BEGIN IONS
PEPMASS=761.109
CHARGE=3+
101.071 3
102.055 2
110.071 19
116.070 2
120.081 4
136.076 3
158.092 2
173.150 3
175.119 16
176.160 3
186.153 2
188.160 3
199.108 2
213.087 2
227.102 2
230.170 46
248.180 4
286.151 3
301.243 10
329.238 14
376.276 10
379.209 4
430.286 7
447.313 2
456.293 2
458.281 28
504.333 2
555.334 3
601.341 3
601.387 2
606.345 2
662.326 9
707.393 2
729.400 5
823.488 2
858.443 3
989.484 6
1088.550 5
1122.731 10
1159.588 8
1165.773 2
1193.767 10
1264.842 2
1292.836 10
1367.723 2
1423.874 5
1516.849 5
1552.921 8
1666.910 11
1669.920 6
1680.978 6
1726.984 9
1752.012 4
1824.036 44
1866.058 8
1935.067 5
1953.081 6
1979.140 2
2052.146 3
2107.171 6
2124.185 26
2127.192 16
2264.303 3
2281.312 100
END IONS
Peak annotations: y1 +R = 175.119, y5 = 601.341, y6 +Q = 729.400, y7 +E = 858.443, y8 +M = 989.484, y9 +V = 1088.550, y10 +A = 1159.588, y11 +K[TMT6plex] = 1516.849, y13 +PL = 1726.984, y14 +P = 1824.036, y15 +E = 1953.081, b1 +[TMT6plex]-V = 329.238, b2 +E = 458.281, b3 +P = 555.334, b6 +PLK[TMT6plex] = 1122.731, b7 +A = 1193.767, b8 +V = 1292.836, b9 +M = 1423.874, b10 +E = 1552.921, b11 +Q = 1680.978, b12 +A = 1752.012, b13 +N = 1866.058, b14 +L = 1979.140, y1-NH3 = 158.092, y2-NH3 = 286.151, y15-H2O = 1935.067, a1 = 301.243, a2 = 430.286, a7 = 1165.773, a8 = 1264.842, precursor = 2281.312, EP-CO internal = 199.108, EP internal = 227.102, Imm-Q = 101.071, Imm-E = 102.055, intact tag = 230.170
Proposed sequence: [TMT6plex]-VEPPLK[TMT6plex]AVMEQANLQR
Certainty: 99%
Next best: n/a
Modified residues: a TMT 6/10/11-plex tag on the N-terminus and a TMT 6/10/11-plex tag on K6
Molecular formula: C95[13C]8H175N25[15N]2O28S
Calculated mass: 2280.3030 Da
Measured neutral mass: 2280.305 Da
Order not fixed by the main ion series: P4-L5

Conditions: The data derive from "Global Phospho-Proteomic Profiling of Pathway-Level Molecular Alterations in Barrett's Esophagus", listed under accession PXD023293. Origin (species): Homo sapiens. Enzymatic digestion was performed using trypsin. The data come from Q Exactive HF-X. These are deconvoluted peaks, so an ion of higher charge, the precursor included, can appear at its 1+ m/z.